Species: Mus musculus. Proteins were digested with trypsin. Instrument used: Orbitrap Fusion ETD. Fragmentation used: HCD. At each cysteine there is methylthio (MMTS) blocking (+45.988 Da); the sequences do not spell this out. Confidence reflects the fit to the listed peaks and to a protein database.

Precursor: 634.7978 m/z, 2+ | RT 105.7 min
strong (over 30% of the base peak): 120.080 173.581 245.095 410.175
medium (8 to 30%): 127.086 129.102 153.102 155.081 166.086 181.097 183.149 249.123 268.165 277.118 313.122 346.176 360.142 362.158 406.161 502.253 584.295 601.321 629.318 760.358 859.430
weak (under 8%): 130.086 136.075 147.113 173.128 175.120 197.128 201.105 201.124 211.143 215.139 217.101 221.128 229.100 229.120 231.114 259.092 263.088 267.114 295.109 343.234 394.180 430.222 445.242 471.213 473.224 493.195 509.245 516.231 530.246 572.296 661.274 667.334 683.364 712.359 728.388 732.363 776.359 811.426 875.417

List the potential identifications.
GPLCLVMVPM[Oxidation]F (99%)

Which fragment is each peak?
120.080: imm. F
127.086: a2
155.081: b2
166.086: y1
249.123: y2-CH4SO
268.165: b3
295.109: y2-H2O
313.122: y2
346.176: y3-CH4SO
360.142: internal-PLC
362.158: internal-CLV
410.175: y3
473.224: internal-PLCL
493.195: internal-CLVM
502.253: a5
509.245: y4
530.246: b5
572.296: internal-PLCLV
601.321: a6
629.318: b6
732.363: a7
760.358: b7
859.430: b8